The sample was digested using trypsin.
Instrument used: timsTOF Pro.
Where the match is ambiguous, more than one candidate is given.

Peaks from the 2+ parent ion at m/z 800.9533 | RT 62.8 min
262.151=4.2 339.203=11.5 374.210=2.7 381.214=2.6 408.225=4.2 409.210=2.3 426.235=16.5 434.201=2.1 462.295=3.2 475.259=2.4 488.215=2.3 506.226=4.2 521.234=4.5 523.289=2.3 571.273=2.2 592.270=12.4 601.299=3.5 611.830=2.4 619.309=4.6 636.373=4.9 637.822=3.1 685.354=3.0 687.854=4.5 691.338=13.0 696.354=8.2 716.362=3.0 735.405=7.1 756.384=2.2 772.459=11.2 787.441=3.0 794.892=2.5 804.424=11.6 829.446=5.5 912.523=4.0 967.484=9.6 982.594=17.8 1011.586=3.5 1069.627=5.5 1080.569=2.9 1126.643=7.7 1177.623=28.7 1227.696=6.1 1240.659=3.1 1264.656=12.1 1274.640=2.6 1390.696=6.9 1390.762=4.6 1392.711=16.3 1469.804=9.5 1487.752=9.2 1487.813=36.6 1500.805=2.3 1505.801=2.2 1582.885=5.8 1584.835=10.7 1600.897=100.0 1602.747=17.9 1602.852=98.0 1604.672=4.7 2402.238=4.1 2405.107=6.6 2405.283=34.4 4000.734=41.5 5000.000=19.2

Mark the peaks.
1600.90: precursor | 1487.81: y14 | 982.59: y9 | 772.46: y7 | 1469.80: y14-H2O | 1126.64: y11 | 735.41: y14-H2O++ | 1227.70: y12 | 829.45: b8 | 1069.63: y10 | 1390.76: y13 | 619.31: b6 | 601.30: b6-H2O | 462.30: y4 | 1240.66: b12 | 716.36: b7 | 374.21: b3 | 475.26: b4

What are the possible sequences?
* IPYTGSPLPNVTLTK (confident)
Likely also present: PIQSPIYLVASGDSR (2+, m/z 801.93): 262.15: y2 | 339.20: b3 | 426.24: b4 | 434.20: y4 | 521.23: y5 | 523.29: b5 | 592.27: y6 | 636.37: b6 | 691.34: y7 | 804.42: y8 | 912.52: b8 | 967.48: y9 | 1011.59: b9 | 1080.57: y10 | 1177.62: y11 | 1264.66: y12 | 1392.71: y13 | 1505.80: y14